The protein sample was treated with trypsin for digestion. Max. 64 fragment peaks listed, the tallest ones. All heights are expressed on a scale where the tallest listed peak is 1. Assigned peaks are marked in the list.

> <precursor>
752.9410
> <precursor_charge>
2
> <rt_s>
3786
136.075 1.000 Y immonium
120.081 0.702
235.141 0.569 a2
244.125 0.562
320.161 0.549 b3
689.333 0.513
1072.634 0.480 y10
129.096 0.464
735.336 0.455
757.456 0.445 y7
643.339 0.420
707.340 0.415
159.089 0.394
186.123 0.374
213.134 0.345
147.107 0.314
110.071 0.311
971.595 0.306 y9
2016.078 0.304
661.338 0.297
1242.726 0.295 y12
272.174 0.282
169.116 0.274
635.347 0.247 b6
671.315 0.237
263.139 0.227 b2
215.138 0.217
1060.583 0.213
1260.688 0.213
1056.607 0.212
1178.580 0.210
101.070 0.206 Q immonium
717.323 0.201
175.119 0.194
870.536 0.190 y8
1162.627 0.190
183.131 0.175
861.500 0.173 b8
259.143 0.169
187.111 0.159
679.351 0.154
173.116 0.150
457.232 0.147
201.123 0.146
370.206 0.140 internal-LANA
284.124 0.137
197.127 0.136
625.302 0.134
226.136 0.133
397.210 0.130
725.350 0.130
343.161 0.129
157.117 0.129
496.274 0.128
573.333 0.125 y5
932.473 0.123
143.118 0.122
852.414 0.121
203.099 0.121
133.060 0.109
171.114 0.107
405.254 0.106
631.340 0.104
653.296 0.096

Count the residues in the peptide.
Peptide length = 14 residues.

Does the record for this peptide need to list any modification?
No, none to report.

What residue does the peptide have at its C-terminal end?
K, that is, lysine.

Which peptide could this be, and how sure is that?
VYGLTTILANAIQK (confidence 99%)

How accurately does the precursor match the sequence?
The calculated m/z comes out at 752.9403, for an error of +0.9 ppm.

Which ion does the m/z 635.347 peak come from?
Peak at m/z 635.347, assigned b6: the first 6 residues (VYGLTT), charge 1+.

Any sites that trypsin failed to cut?
It has none.